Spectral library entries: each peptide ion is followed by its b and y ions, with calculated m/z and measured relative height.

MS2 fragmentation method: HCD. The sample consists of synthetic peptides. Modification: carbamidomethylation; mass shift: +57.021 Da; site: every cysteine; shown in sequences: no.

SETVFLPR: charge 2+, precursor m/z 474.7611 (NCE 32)
- 175.119; 5 [y(1)+]
- 217.082; 36 [b(2)+]
- 272.172; 19 [y(2)+]
- 318.130; 14 [b(3)+]
- 385.256; 17 [y(3)+]
- 532.324; 100 [y(4)+]
- 631.393; 35 [y(5)+]
- 732.440; 69 [y(6)+]

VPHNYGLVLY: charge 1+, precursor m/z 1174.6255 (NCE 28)
- 197.128; 2 [b(2)+]
- 334.187; 15 [b(3)+]
- 448.230; 24 [b(4)+]
- 611.294; 28 [b(5)+]
- 668.315; 12 [b(6)+]
- 727.403; 3 [y(6)+]
- 781.399; 69 [b(7)+]
- 841.445; 3 [y(7)+]
- 880.468; 83 [b(8)+]
- 978.504; 100 [y(8)+]
- 993.552; 59 [b(9)+]
- 1075.557; 21 [y(9)+]

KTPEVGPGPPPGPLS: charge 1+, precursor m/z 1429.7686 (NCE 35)
- 316.187; 2 [y(3)+]
- 470.261; 13 [y(5)+]
- 555.314; 1 [b(5)+]
- 567.314; 62 [y(6)+]
- 612.335; 2 [b(6)+]
- 664.366; 100 [y(7)+]
- 709.388; 2 [b(7)+]
- 721.388; 11 [y(8)+]
- 766.409; 7 [b(8)+]
- 818.441; 38 [y(9)+]
- 863.462; 13 [b(9)+]
- 875.462; 38 [y(10)+]
- 960.515; 6 [b(10)+]
- 974.531; 6 [y(11)+]
- 1057.568; 2 [b(11)+]
- 1114.589; 6 [b(12)+]
- 1200.626; 13 [y(13)+]
- 1301.674; 1 [y(14)+]
- 1324.726; 6 [b(14)+]

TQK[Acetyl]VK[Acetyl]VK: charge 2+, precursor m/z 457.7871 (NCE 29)
- 147.113; 35 [y(1)+]
- 230.114; 33 [b(2)+]
- 246.181; 12 [y(2)+]
- 343.234; 4 [y(5)++]
- 400.219; 15 [b(3)+]
- 407.263; 6 [y(6)++]
- 416.287; 41 [y(3)+]
- 499.287; 4 [b(4)+]
- 515.355; 44 [y(4)+]
- 669.393; 2 [b(5)+]
- 685.461; 100 [y(5)+]
- 813.519; 7 [y(6)+]

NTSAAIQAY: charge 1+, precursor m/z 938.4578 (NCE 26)
- 182.081; 5 [y(1)+]
- 216.098; 14 [b(2)+]
- 303.130; 2 [b(3)+]
- 374.167; 19 [b(4)+]
- 381.177; 20 [y(3)+]
- 445.204; 100 [b(5)+]
- 494.261; 14 [y(4)+]
- 558.288; 58 [b(6)+]
- 565.298; 5 [y(5)+]
- 636.335; 4 [y(6)+]
- 686.347; 24 [b(7)+]
- 757.384; 49 [b(8)+]

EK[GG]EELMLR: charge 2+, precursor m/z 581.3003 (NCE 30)
- 175.119; 25 [y(1)+]
- 288.203; 24 [y(2)+]
- 372.188; 13 [b(2)+]
- 419.243; 44 [y(3)+]
- 501.230; 4 [b(3)+]
- 516.779; 12 [y(7)++]
- 532.328; 36 [y(4)+]
- 661.370; 48 [y(5)+]
- 790.413; 100 [y(6)+]
- 1032.551; 2 [y(7)+]

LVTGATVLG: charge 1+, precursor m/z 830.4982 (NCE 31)
- 189.123; 15 [y(2)+]
- 213.160; 35 [b(2)+]
- 314.207; 39 [b(3)+]
- 371.229; 15 [b(4)+]
- 442.266; 46 [b(5)+]
- 543.314; 100 [b(6)+]
- 642.382; 33 [b(7)+]
- 755.466; 9 [b(8)+]

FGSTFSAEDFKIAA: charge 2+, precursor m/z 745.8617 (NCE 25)
- 161.092; 37 [y(2)+]
- 205.097; 34 [b(2)+]
- 274.176; 14 [y(3)+]
- 292.129; 21 [b(3)+]
- 393.177; 22 [b(4)+]
- 402.271; 27 [y(4)+]
- 540.245; 23 [b(5)+]
- 549.340; 24 [y(5)+]
- 549.777; 5 [y(10)++]
- 600.301; 6 [y(11)++]
- 609.277; 27 [b(11)++]
- 627.277; 9 [b(6)+]
- 664.366; 18 [y(6)+]
- 665.819; 49 [b(12)++]
- 698.314; 10 [b(7)+]
- 701.338; 53 [b(13)++]
- 793.409; 40 [y(7)+]
- 827.357; 9 [b(8)+]
- 864.446; 43 [y(8)+]
- 942.384; 19 [b(9)+]
- 951.478; 100 [y(9)+]
- 1089.452; 19 [b(10)+]
- 1098.547; 41 [y(10)+]
- 1199.594; 20 [y(11)+]
- 1217.547; 36 [b(11)+]
- 1286.626; 12 [y(12)+]
- 1330.631; 22 [b(12)+]
- 1343.648; 9 [y(13)+]

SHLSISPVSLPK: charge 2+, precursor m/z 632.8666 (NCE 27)
- 147.113; 1 [y(1)+]
- 225.098; 100 [b(2)+]
- 244.166; 42 [y(2)+]
- 338.182; 56 [b(3)+]
- 357.250; 4 [y(3)+]
- 425.214; 12 [b(4)+]
- 444.282; 5 [y(4)+]
- 454.745; 2 [b(9)++]
- 538.298; 7 [b(5)+]
- 589.351; 13 [y(11)++]
- 625.330; 10 [b(6)+]
- 640.403; 12 [y(6)+]
- 727.435; 25 [y(7)+]
- 821.452; 3 [b(8)+]
- 840.519; 14 [y(8)+]
- 908.484; 4 [b(9)+]
- 927.551; 68 [y(9)+]
- 1021.568; 12 [b(10)+]
- 1040.635; 64 [y(10)+]

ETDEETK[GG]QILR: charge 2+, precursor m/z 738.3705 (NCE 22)
- 175.119; 78 [y(1)+]
- 231.098; 10 [b(2)+]
- 288.203; 67 [y(2)+]
- 346.124; 9 [b(3)+]
- 401.287; 41 [y(3)+]
- 436.769; 4 [y(6)++]
- 475.167; 21 [b(4)+]
- 501.291; 10 [y(7)++]
- 529.346; 73 [y(4)+]
- 565.812; 19 [y(8)++]
- 604.210; 27 [b(5)+]
- 623.325; 90 [y(9)++]
- 673.849; 39 [y(10)++]
- 705.257; 10 [b(6)+]
- 771.484; 52 [y(5)+]
- 872.531; 100 [y(6)+]
- 947.395; 24 [b(7)+]
- 1001.574; 72 [y(7)+]
- 1075.454; 13 [b(8)+]
- 1130.616; 25 [y(8)+]
- 1188.538; 21 [b(9)+]
- 1245.643; 32 [y(9)+]
- 1301.622; 39 [b(10)+]

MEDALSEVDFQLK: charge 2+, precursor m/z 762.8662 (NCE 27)
- 147.113; 5 [y(1)+]
- 260.197; 6 [y(2)+]
- 261.090; 27 [b(2)+]
- 376.117; 31 [b(3)+]
- 388.255; 5 [y(3)+]
- 447.154; 27 [b(4)+]
- 535.324; 12 [y(4)+]
- 560.238; 11 [b(5)+]
- 650.351; 18 [y(5)+]
- 749.419; 18 [y(6)+]
- 878.462; 24 [y(7)+]
- 965.494; 100 [y(8)+]
- 1078.578; 34 [y(9)+]
- 1149.615; 12 [y(10)+]
- 1264.642; 31 [y(11)+]
- 1393.685; 5 [y(12)+]

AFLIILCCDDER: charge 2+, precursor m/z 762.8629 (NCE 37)
- 175.119; 26 [y(1)+]
- 219.113; 100 [b(2)+]
- 304.162; 64 [y(2)+]
- 332.197; 75 [b(3)+]
- 419.188; 16 [y(3)+]
- 427.642; 2 [y(6)++]
- 445.281; 18 [b(4)+]
- 534.215; 4 [y(4)+]
- 558.365; 2 [b(5)+]
- 694.246; 11 [y(5)+]
- 854.277; 38 [y(6)+]
- 967.361; 59 [y(7)+]
- 1080.445; 64 [y(8)+]
- 1193.529; 25 [y(9)+]
- 1306.613; 7 [y(10)+]

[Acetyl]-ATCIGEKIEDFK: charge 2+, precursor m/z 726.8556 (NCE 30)
- 147.113; 25 [y(1)+]
- 215.103; 8 [b(2)+]
- 294.181; 100 [y(2)+]
- 375.133; 22 [b(3)+]
- 409.208; 14 [y(3)+]
- 483.251; 3 [y(8)++]
- 488.217; 9 [b(4)+]
- 538.251; 15 [y(4)+]
- 539.793; 9 [y(9)++]
- 545.239; 8 [b(5)+]
- 619.808; 20 [y(10)++]
- 651.335; 13 [y(5)+]
- 670.332; 39 [y(11)++]
- 674.281; 3 [b(6)+]
- 779.430; 14 [y(6)+]
- 908.472; 9 [y(7)+]
- 915.460; 11 [b(8)+]
- 965.494; 85 [y(8)+]
- 1044.503; 8 [b(9)+]
- 1078.578; 25 [y(9)+]
- 1159.530; 43 [b(10)+]
- 1238.609; 11 [y(10)+]
- 1306.598; 1 [b(11)+]
- 1339.656; 2 [y(11)+]